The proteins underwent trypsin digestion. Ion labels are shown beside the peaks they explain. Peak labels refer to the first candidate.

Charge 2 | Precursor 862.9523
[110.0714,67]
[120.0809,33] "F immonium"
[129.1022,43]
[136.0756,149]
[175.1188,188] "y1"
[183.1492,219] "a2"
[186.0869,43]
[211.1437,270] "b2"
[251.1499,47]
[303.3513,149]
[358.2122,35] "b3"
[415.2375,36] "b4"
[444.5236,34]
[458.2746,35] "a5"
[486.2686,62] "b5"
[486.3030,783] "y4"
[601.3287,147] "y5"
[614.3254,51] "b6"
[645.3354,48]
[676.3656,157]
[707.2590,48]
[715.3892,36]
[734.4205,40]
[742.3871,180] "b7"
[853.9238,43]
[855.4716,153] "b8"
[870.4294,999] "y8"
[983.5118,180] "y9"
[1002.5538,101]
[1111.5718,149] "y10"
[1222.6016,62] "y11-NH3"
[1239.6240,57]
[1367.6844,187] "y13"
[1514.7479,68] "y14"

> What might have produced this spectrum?
PLFGAQQIPGDDPTLR (almost certain, 99%)

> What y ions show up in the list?
y1, y4, y5, y8, y9, y10, y13 and y14.

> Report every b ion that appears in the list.
b2, b3, b4, b5, b6, b7 and b8.